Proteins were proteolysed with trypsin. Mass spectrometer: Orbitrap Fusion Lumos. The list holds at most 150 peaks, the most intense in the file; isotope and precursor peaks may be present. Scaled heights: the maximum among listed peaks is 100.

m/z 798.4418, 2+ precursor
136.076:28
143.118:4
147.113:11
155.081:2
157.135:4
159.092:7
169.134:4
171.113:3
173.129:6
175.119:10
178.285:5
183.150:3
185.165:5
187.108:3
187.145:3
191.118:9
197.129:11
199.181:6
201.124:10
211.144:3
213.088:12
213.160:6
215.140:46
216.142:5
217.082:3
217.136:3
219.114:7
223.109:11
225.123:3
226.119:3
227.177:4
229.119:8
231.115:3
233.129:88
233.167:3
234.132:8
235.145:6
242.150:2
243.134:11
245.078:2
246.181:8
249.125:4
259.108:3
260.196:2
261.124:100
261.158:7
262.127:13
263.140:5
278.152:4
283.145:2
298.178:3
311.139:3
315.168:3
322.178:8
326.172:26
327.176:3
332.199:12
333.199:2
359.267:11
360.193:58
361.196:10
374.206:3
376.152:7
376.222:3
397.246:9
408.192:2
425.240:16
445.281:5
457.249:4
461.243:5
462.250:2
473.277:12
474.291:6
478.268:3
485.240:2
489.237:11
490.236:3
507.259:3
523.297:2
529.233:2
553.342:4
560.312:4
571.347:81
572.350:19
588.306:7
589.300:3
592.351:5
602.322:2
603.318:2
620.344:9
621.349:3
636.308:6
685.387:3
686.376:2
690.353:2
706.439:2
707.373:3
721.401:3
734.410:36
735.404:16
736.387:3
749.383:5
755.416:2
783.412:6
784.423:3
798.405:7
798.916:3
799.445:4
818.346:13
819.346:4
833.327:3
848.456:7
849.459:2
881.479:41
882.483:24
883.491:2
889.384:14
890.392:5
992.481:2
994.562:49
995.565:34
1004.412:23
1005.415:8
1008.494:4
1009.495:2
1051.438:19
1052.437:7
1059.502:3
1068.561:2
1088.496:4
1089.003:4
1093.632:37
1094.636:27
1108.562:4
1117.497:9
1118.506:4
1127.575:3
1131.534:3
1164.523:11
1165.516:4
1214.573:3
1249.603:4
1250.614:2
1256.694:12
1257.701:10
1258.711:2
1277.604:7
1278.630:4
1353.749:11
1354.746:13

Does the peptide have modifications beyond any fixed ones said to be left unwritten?
No modification to report.

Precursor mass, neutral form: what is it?
M = (m/z − 1.00728) × 2 = 1594.869 Da.

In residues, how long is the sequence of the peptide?
13 amino acid residues.

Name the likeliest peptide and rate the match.
1) EIPYVIFYPDLVK (confident, 99%)

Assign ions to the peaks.
imm(Y)	136.08
y1	147.11
a2	215.14
a2 isotope	216.14
b2-H2O	225.12
b2	243.13
y2	246.18
b3-H2O	322.18
int. PDL	326.17
int. PDL isotope	327.18
y3	359.27
int. PYV	360.19
int. PYV isotope	361.20
int. IPY	374.21
int. YPD	376.15
int. YVI	376.22
int. FYP	408.19
int. PDLV	425.24
int. IPYV	473.28
y4	474.29
b4-H2O	485.24
int. YPDL	489.24
int. YPDL isotope	490.24
y5	571.35
y5 isotope	572.35
b5	602.32
y10-NH3^2+	620.34
y6	734.41
int. PYVIFY	783.41
int. PYVIFY isotope	784.42
y7	881.48
y7 isotope	882.48
y7 2nd isotope	883.49
y8	994.56
y8 isotope	995.57
y9	1093.63
y9 isotope	1094.64
y10	1256.69
y10 isotope	1257.70
y10 2nd isotope	1258.71
y11	1353.75
y11 isotope	1354.75